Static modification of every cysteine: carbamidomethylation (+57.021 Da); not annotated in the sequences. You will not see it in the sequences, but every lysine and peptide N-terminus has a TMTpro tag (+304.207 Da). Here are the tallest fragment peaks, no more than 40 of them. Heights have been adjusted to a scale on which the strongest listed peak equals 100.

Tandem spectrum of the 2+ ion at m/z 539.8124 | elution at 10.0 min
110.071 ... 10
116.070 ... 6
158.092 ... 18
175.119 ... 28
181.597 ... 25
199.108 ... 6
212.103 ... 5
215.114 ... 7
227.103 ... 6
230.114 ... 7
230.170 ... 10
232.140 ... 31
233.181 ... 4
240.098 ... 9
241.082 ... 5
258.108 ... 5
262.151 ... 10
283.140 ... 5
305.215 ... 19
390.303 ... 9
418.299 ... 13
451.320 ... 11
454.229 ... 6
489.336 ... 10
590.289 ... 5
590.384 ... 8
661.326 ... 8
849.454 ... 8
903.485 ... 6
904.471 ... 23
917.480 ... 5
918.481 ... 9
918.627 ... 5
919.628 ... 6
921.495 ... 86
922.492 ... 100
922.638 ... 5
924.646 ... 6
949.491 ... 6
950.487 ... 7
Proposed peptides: {"IATQEGR": "confident"}
Mods: only the fixed ones
Molecular formula: C39[13C]7H80N12[15N]2O15
Explained intensity: 28%
Bonds covered: 5 of 6
Protein: Solute carrier organic anion transporter family member (Slco1a1, Q7TQB3)
Position in protein: 8-14
Precursor neutral mass: 1077.610 Da
Stretches of unproven order: Q4-E5
Peak assignments: {"158.09": "y1-NH3", "175.12": "y1", "215.11": "y2-NH3", "232.14": "y2", "305.22": "tag ion", "390.30": "a1", "418.30": "b1", "489.34": "b2", "590.29": "y5", "590.38": "b3", "661.33": "y6"}

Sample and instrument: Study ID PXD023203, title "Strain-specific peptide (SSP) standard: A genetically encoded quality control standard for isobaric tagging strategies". Origin (species): Mus musculus. Recorded for this sample: material: liver; mixed channels: liver from 8 mouse strains (129S1/SvImJ, A/J, C57BL/6J, CAST/EiJ, NOD/ShiLtJ, NZO/HlLtJ, PWK/PhJ, WSB/EiJ). The digestion used trypsin. Acquired on Orbitrap Eclipse with HCD.